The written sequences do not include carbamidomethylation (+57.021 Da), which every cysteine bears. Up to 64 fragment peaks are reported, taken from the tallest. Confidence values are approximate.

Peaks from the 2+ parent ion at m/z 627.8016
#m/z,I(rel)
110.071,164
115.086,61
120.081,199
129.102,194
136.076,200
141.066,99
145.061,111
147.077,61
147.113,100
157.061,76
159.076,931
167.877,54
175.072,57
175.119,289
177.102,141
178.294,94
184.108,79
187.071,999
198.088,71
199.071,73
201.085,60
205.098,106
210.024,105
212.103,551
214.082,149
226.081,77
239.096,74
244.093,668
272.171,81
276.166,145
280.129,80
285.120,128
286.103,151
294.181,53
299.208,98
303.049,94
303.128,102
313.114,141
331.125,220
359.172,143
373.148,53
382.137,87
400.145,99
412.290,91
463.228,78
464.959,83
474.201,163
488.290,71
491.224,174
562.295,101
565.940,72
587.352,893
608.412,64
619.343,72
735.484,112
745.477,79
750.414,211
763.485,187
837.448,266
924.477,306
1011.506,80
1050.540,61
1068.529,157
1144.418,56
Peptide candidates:
- DAGSSSYPTLTR (prob. 99%)
PTMs: none
Formula: C52H83N15O21
Theoretical neutral mass: 1253.5888 Da
Precursor mass error: -0.1 ppm
Share of listed intensity explained: 56%
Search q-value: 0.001
Source protein: FA complementation group D2 L homeolog isoform X1 (fancd2.L, A0A1L8GP71)
Position in protein: 1210-1221
Protein's organism: Xenopus laevis
Neutral mass: 1253.589 Da
Order taken from the database: D1-A2, P8-L10
Matched peaks: 136.08 [Imm-Y], 145.06 [int GS], 147.08 [int SS-CO], 157.06 [int SS-H2O], 159.08 [a2], 175.07 [int SS], 175.12 [y1], 187.07 [b2], 226.08 [b3-H2O], 244.09 [b3], 276.17 [y2], 303.13 [a4], 313.11 [b4-H2O], 331.13 [b4], 400.15 [b5-H2O], 587.35 [y5], 750.41 [y6], 837.45 [y7], 924.48 [y8], 1011.51 [y9], 1068.53 [y10]

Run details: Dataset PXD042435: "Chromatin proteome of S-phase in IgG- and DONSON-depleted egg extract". Sample species: Xenopus laevis. Sample details: material: egg extract replicating chromatin; fraction: band 05. Proteolysis was carried out with trypsin. Instrument = Orbitrap Fusion Lumos.